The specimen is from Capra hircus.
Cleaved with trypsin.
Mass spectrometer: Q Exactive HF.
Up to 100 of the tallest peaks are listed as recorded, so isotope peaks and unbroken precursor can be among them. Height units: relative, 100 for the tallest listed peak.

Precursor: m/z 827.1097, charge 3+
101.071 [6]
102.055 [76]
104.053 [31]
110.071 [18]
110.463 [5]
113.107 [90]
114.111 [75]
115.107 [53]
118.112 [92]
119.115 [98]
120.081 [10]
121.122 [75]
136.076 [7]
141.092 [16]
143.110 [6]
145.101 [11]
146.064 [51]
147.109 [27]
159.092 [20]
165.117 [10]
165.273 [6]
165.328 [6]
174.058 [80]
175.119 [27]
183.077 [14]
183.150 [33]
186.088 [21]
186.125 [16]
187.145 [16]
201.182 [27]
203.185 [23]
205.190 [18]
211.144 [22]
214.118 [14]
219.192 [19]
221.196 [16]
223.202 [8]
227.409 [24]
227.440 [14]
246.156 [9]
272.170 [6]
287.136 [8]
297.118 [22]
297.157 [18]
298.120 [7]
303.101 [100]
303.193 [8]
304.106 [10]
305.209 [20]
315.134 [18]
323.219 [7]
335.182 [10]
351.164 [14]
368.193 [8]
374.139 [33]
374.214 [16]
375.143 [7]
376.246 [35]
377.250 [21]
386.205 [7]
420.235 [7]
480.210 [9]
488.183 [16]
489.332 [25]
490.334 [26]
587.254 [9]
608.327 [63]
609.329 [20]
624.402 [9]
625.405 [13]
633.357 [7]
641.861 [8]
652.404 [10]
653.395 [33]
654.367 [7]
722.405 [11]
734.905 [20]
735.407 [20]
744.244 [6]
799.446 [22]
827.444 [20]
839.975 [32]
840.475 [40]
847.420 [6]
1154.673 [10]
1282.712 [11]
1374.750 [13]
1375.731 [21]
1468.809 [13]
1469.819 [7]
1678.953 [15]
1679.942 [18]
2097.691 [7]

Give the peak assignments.
y1 +R at 175.119; y2 +A at 246.156; y4 +GA at 374.214; y6 +PH at 608.327; y8 +NK[+304.2054] at 1154.673; y9++ +Q at 641.861; y10 +W at 1468.809; y10++ at 734.905; y12 +PI at 1678.953; y12++ at 839.975; b1 +[+42.0106]-M at 174.058; b2 +E at 303.101; b3 +A at 374.139; b4 +N at 488.183; b5 +V at 587.254; y9-NH3++ at 633.357; a1 at 146.064; internal-ANVT at 386.205; immonium Q at 101.071; immonium E at 102.055; immonium M at 104.053; immonium H at 110.071; immonium W at 159.092; reporter at 113.107; reporter at 114.111; reporter at 115.107; reporter at 118.112; reporter at 119.115; reporter at 121.122; b2 isotope at 304.106; b3 isotope at 375.143; y6 isotope at 609.329; y10++ isotope at 735.407; y12++ isotope at 840.475; y10 isotope at 1469.819; y12 isotope at 1679.942

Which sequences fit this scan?
[+42.0106]-MEANVTIPIWQNK[+304.2054]PHGAAR
How sure: confident, 99%

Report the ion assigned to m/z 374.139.
mz=374.139; ion=b3; description=the first 3 residues (MEA), charge 1+